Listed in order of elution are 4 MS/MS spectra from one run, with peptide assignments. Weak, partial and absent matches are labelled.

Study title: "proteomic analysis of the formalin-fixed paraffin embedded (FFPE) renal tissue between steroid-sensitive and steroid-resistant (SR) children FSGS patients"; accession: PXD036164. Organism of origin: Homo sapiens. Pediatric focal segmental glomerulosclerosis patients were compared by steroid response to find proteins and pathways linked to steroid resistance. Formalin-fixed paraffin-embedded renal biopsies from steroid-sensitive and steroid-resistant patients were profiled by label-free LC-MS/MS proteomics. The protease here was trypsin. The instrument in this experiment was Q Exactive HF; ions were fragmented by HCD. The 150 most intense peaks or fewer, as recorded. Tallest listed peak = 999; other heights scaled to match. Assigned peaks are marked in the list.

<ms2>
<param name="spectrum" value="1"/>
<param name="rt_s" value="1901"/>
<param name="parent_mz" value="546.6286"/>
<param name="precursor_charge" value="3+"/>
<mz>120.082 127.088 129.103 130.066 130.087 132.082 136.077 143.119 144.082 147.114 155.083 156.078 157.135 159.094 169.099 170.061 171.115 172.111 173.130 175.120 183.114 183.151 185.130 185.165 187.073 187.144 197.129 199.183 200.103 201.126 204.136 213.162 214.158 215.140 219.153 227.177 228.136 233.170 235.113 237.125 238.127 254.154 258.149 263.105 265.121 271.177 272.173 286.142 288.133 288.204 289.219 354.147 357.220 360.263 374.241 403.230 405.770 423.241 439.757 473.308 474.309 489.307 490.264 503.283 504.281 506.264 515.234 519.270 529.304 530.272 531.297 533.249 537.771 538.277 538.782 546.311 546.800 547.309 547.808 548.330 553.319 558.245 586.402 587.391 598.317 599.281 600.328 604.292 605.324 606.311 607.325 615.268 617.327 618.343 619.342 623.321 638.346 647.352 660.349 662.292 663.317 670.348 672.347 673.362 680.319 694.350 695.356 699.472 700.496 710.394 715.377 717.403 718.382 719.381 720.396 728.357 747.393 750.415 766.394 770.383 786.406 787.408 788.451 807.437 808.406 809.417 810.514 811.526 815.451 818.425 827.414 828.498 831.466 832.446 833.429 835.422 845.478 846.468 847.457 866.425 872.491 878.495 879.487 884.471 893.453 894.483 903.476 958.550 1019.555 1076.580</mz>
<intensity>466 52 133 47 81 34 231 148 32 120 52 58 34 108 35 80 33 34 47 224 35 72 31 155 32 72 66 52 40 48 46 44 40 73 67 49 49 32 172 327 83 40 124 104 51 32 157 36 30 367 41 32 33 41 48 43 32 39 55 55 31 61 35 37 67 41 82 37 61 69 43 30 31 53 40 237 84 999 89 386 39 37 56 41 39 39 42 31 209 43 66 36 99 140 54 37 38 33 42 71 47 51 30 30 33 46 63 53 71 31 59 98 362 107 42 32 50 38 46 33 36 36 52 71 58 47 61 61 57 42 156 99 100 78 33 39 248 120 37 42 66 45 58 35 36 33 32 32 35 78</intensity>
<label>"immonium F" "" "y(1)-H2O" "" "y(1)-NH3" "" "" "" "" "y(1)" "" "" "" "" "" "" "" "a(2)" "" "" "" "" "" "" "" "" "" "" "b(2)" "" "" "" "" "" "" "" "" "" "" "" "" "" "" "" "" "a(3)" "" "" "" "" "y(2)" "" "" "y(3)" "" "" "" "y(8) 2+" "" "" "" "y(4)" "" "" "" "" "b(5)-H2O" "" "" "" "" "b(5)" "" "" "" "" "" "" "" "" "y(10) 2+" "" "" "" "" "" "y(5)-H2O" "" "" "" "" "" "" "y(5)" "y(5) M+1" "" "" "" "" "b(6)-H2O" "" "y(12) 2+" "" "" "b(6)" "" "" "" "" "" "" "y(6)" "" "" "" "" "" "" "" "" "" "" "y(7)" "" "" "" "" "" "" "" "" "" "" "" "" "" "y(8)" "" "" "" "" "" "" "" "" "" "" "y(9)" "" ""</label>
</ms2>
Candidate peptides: {"QAVSM(ox)FLGAVEEAK(me)K": "good, 90%"}
PTMs: oxidation on M5 and methylation on K14
Theoretical neutral mass: 1636.8494 Da
Cleavages seen: 12 of 14
Order not fixed by the main ion series: Q1-A2, S4-M5

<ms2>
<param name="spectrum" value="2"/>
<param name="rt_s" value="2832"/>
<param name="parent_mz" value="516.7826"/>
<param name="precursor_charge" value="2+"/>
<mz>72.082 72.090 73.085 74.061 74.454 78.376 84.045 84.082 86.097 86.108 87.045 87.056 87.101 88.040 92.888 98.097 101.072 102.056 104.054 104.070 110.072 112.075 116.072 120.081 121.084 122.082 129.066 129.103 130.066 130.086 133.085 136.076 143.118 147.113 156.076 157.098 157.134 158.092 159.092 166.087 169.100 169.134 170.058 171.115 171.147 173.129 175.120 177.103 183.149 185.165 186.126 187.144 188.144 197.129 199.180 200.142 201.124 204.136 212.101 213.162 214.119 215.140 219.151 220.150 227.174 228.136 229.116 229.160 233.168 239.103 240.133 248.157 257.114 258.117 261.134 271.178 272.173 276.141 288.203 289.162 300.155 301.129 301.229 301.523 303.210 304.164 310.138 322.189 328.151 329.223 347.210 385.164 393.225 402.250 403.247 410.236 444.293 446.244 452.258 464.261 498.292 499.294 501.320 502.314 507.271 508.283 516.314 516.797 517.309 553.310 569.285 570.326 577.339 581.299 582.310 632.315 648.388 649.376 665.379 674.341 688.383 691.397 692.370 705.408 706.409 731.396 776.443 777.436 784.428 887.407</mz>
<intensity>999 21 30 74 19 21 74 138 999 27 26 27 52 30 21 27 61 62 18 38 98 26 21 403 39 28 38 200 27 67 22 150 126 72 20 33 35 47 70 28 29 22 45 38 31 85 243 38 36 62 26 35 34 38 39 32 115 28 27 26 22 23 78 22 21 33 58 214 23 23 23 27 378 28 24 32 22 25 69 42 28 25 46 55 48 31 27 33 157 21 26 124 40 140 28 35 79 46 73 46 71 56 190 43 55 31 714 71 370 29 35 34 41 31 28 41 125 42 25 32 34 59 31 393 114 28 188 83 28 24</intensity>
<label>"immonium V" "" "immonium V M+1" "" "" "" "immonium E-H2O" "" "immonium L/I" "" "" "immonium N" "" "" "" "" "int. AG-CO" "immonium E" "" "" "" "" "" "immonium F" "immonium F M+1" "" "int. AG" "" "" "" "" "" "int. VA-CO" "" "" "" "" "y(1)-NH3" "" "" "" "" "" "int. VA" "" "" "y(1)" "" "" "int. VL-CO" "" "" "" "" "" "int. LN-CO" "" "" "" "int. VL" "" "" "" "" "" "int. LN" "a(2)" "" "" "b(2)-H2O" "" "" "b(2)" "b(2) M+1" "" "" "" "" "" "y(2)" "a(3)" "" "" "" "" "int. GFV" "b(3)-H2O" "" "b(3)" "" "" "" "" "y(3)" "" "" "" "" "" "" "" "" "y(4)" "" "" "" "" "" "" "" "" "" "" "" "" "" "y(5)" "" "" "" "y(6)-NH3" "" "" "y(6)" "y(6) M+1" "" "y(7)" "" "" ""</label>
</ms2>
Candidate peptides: {"(fo)-EVAGFVLNR": "fair, 80%", "another sequence or form": "speculative, 20%"}

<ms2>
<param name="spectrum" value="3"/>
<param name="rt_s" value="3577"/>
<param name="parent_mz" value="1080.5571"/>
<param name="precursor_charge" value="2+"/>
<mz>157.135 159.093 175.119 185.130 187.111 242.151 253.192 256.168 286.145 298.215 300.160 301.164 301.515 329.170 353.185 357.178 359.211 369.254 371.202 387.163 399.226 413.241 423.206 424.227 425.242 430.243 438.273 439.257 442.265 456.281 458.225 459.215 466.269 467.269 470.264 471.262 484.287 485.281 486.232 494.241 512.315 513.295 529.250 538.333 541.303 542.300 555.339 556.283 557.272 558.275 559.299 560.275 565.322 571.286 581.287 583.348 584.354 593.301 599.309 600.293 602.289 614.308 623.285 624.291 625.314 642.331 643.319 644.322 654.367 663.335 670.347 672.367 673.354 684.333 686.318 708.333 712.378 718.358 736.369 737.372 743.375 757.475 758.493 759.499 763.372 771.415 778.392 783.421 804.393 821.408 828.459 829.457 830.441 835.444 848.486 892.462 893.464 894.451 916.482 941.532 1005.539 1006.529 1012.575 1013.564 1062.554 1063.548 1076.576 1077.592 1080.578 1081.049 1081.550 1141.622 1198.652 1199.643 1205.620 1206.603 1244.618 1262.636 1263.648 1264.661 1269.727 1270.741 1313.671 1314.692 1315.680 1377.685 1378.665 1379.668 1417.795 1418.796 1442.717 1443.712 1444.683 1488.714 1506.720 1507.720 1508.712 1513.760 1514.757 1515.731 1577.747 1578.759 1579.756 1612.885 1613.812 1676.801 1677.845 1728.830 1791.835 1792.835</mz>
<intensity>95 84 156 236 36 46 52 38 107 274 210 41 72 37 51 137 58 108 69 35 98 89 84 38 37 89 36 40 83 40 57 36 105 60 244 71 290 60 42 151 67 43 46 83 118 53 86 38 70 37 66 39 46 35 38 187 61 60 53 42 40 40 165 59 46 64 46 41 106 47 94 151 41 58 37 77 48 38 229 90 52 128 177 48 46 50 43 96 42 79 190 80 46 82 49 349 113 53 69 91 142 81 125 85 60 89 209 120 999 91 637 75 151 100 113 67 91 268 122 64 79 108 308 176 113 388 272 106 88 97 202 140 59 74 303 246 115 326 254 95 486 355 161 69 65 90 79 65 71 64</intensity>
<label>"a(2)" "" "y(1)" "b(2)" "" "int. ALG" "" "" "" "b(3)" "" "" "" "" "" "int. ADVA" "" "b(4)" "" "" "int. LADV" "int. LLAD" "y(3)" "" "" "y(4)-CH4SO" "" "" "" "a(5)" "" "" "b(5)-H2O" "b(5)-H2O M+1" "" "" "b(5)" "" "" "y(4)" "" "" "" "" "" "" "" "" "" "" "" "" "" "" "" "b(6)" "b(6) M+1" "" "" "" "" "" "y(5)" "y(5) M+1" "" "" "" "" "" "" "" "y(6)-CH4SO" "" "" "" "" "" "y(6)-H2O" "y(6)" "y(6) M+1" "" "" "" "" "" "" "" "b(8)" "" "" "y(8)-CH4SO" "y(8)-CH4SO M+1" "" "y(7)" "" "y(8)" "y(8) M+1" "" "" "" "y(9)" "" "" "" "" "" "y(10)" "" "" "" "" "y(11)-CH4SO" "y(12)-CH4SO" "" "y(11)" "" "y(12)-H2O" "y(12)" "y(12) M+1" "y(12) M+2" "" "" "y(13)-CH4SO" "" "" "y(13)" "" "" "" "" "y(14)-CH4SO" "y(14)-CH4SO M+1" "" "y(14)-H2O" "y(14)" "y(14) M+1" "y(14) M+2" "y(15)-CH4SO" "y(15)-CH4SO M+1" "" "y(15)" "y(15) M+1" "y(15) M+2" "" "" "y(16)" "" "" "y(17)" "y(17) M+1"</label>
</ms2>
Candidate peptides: {"ALLADVAEN(deam)GEALGVLEATM(ox)R": "firm, 99%"}
PTMs: deamidation on N9 and oxidation on M20
Theoretical neutral mass: 2159.0780 Da
Cleavages seen: 18 of 20
Order not fixed by the main ion series: A1-L2, T19-M20

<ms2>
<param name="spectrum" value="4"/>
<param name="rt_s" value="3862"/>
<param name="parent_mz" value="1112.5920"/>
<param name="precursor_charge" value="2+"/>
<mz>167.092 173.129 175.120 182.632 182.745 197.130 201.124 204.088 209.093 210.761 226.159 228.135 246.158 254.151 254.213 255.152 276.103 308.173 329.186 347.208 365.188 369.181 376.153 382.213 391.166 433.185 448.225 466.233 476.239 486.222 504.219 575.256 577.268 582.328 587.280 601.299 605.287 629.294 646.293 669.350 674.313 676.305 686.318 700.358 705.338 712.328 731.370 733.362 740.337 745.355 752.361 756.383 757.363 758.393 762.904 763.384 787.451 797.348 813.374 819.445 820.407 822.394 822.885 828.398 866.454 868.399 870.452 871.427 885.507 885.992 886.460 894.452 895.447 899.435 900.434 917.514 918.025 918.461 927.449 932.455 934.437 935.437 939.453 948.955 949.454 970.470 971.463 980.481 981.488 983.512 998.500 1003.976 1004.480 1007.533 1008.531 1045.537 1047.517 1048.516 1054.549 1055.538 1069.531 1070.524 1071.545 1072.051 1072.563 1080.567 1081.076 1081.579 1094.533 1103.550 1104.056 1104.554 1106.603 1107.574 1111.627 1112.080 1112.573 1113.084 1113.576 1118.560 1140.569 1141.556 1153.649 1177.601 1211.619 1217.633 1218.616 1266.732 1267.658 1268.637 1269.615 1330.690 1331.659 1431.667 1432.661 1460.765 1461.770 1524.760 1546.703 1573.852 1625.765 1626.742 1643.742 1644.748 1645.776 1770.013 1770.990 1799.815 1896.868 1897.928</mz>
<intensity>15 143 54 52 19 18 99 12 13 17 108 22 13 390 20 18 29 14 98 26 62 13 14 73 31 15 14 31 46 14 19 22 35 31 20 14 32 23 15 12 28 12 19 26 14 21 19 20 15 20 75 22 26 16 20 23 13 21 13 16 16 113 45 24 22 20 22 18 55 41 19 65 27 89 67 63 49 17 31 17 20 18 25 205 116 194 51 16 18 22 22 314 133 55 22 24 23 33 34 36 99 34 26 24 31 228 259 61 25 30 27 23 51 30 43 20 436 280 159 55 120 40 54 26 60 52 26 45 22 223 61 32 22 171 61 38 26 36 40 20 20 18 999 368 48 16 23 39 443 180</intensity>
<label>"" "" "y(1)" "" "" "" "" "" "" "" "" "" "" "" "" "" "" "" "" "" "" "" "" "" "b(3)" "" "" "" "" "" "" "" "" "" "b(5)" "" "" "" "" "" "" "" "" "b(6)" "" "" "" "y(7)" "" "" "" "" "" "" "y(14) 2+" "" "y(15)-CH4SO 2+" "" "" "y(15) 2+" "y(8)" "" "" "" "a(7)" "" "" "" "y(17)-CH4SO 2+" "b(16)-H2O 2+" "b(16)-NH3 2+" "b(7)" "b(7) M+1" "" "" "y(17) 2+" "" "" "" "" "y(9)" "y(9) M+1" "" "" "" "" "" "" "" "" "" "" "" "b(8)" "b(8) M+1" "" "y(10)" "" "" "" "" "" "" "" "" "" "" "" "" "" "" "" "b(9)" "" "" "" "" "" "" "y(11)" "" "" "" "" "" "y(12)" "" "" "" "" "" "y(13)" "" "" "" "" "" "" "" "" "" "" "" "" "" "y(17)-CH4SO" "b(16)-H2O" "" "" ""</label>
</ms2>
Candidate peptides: {"DFQPVLH(cam)LVALNSPLSGGM(ox)R": "speculative, 30%", "DFQPVLH(cam)LVALNSP(ox)LSGGMR": "speculative, 10%", "another sequence or form": "tentative, 60%"}